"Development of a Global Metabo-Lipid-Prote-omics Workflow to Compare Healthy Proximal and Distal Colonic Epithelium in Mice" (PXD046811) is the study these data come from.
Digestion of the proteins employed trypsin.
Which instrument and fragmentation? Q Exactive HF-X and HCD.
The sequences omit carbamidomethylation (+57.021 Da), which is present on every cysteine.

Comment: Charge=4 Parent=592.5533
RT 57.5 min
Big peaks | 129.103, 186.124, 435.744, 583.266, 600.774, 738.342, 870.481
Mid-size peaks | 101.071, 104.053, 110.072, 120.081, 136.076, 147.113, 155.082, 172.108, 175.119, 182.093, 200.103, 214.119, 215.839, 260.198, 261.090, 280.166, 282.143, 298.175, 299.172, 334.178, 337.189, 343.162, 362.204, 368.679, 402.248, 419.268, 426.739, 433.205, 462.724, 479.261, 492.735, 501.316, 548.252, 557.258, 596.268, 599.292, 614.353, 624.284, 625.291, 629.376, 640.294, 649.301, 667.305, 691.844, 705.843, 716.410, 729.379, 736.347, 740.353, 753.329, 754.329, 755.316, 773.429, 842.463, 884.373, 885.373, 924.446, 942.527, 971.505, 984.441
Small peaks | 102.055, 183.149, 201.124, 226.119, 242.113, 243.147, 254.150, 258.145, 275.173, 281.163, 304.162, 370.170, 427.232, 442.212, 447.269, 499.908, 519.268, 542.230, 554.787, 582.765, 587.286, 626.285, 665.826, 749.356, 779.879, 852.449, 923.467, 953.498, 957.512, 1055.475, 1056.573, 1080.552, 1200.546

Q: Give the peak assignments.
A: 101.07 -> Q immonium | 102.06 -> E immonium | 110.07 -> H immonium | 120.08 -> F immonium | 175.12 -> y1 | 242.11 -> internal SPG | 280.17 -> internal SPL-H2O | 298.18 -> internal SPL | 368.68 -> b7++ | 370.17 -> internal PGSQ | 402.25 -> y3 | 426.74 -> y8-H2O++ | 427.23 -> y8-NH3++ | 433.21 -> b12+++ | 435.74 -> y8++ | 442.21 -> b8++ | 479.26 -> y9++ | 492.74 -> b9++ | 499.91 -> b14+++ | 501.32 -> y4 | 548.25 -> b10-H2O++ | 557.26 -> b10++ | 599.29 -> b6 | 600.77 -> b11++ | 629.38 -> y5 | 640.29 -> b12-H2O++ | 649.30 -> b12++ | 705.84 -> b13++ | 716.41 -> y6 | 736.35 -> b7 | 740.35 -> b14-H2O++ | 749.36 -> b14++ | 773.43 -> y7 | 870.48 -> y8 | 957.51 -> y9 | 1200.55 -> b11

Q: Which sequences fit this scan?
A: RGAQADHFTESPLSPGSQVQVR
P(correct): 0.99
Probable co-eluting peptide: QAVMEMMSQK (2+), giving 147.11 -> y1 | 200.10 -> b2 | 275.17 -> y2 | 299.17 -> b3 | 362.20 -> y3 | 624.28 -> y5 | 753.33 -> y6 | 884.37 -> y7